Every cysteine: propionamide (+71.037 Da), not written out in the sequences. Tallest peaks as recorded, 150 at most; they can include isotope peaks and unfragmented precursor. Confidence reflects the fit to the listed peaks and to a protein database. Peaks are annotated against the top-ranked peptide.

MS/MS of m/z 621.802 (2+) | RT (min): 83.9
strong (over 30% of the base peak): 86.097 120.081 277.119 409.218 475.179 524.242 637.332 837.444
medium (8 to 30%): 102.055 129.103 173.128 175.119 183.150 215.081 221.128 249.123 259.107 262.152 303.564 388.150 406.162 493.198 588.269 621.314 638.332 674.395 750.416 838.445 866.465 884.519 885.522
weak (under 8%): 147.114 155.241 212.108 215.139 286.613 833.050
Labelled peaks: y1 +R 175.119; y2 +S 262.152; y3 +F 409.218; y4 +D 524.242; y5 +L 637.332; y6 +L 750.416; y7 +S 837.444; b2 +[Formyl]-TF 277.119; b3 +E 406.162; b4 +S 493.198; b2-H2O 259.107; b3-H2O 388.150; b4-H2O 475.179; b5-H2O 588.269; a1 102.055; a2 249.123; immonium L/I 86.097; immonium F 120.081; y5 iso1 638.332; y7 iso1 838.445
Potential peptides:
1. [Formyl]-TFESLLDFSR (0.90)
Modifications: formylation on the N-terminus
Chemical formula: C56H83N13O19
Bond coverage: 8 of 9
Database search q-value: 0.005
Measured neutral mass: 1241.589 Da
Stretches of unproven order: T1-F2

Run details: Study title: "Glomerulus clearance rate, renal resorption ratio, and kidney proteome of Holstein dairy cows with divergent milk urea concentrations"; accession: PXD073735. The biological source of the sample is Bos taurus. Recorded for this sample: strain: German Holstein; material: kidney cortex and medulla; medium: total mixed ration, 15% crude protein. The digestion used trypsin. Mass spectrometer: Q Exactive HF.